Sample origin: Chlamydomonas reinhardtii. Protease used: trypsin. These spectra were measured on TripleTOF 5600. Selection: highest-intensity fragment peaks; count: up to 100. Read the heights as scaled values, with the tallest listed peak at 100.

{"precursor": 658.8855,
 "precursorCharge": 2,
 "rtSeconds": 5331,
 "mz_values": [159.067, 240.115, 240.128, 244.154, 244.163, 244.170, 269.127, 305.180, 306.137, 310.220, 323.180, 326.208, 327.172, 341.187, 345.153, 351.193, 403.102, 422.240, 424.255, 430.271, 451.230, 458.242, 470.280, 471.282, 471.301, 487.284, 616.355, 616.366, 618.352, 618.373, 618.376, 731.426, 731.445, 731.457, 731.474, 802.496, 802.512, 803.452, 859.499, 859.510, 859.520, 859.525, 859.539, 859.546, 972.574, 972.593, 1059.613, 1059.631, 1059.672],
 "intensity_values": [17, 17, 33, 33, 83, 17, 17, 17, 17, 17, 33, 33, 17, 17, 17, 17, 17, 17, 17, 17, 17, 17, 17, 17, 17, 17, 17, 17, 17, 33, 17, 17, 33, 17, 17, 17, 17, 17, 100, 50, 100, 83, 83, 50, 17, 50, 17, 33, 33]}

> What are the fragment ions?
ion	m/z
y2	244.16
b4-18	327.17
y5	471.30
y6	618.35
y7	731.45
y8	802.50
y9	859.50
y10	972.59
y11	1059.61

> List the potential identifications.
GTVSLGALFGGLPK - 99%

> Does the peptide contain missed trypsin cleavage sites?
Count: 0.

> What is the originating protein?
NAD(P)-binding domain-containing protein (CHLRE_06g269050v5, A0A2K3DN68), residues 53 to 66.

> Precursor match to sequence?
The calculated value is m/z 658.8823, and the resulting error is +4.9 ppm.

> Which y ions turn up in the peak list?
y2, y5, y6, y7, y8, y9, y10 and y11.